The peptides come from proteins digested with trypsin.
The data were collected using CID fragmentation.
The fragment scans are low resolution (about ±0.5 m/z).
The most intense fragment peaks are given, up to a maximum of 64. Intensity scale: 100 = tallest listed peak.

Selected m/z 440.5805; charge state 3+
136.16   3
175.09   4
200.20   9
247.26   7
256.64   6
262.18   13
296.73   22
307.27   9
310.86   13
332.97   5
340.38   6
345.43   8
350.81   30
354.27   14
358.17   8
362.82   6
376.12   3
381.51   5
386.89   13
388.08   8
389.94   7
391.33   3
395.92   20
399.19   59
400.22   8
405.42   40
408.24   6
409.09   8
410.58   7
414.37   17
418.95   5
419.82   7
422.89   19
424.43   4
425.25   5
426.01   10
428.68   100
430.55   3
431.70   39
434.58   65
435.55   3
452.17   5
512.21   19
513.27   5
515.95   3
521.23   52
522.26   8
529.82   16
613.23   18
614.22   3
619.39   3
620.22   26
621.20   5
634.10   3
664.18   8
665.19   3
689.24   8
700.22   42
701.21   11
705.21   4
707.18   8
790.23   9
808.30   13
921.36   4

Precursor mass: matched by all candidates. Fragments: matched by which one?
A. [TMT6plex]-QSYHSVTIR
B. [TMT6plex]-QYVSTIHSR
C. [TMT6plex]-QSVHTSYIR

B fits best. Matches among the b and y ions: 2 for A, 17 for B and 4 for C.

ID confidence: very strong, 99%
Identified fragments: 136.16 immonium Y | 175.09 y1 | 200.20 y3(2+) | 256.64 y4(2+) | 262.18 y2 | 307.27 y5(2+) | 310.86 b3(2+) | 350.81 y6(2+) | 354.27 b4(2+) | 358.17 b1 | 395.92 b5-18(2+) | 399.19 y3 | 434.58 precursor-18(3+) | 512.21 y4 | 513.27 y4 isotope | 521.23 b2 | 522.26 b2 isotope | 529.82 b7(2+) | 613.23 y5 | 614.22 y5 isotope | 620.22 b3 | 621.20 b3 isotope | 700.22 y6 | 701.21 y6 isotope | 707.18 b4 | 808.30 b5 | 921.36 b6